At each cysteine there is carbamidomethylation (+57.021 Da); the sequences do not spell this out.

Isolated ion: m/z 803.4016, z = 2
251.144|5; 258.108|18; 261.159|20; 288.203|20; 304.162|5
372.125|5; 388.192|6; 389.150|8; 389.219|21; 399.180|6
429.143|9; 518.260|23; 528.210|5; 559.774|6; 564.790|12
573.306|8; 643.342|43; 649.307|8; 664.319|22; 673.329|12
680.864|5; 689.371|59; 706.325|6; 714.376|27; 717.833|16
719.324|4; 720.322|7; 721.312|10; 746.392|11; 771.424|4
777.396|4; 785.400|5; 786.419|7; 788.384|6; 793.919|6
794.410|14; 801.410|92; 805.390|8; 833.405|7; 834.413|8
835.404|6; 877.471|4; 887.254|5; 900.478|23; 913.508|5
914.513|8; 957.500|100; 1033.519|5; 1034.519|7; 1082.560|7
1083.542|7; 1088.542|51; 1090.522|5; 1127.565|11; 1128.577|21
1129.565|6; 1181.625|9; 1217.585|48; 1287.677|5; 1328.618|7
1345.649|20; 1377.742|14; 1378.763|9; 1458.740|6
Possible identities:
* FLQEMGVSAPELER - 99%
Mods: none | Calculated monoisotopic mass: 1604.7868 Da | Backbone bonds with an ion: 10 of 13 | Protein's organism: Myxococcus xanthus | Neutral mass: 1604.789 Da | Order not fixed by the main ion series: P10-L12, E13-R14
Peaks accounted for: internal-QE = 258.11 | b2 = 261.16 | y2 = 304.16 | internal-QEM = 389.15 | b3 = 389.22 | b4 = 518.26 | y5 = 643.34 | b5 = 649.31 | y12-H2O++ = 664.32 | y12++ = 673.33 | b6 = 706.33 | y6 = 714.38 | a7 = 777.40 | y7 = 801.41 | b7 = 805.39 | y8 = 900.48 | y9 = 957.50 | y10 = 1088.54 | y11 = 1217.59 | y12-NH3 = 1328.62 | y12 = 1345.65 | y13 = 1458.74

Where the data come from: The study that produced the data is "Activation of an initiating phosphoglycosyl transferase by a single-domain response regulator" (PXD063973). Sample origin: Myxococcus xanthus DK 1622. The sample: strain: DK1622 background; material: cells. Proteins were proteolysed with trypsin. Fragment spectra were generated by HCD and measured on Orbitrap Exploris 480.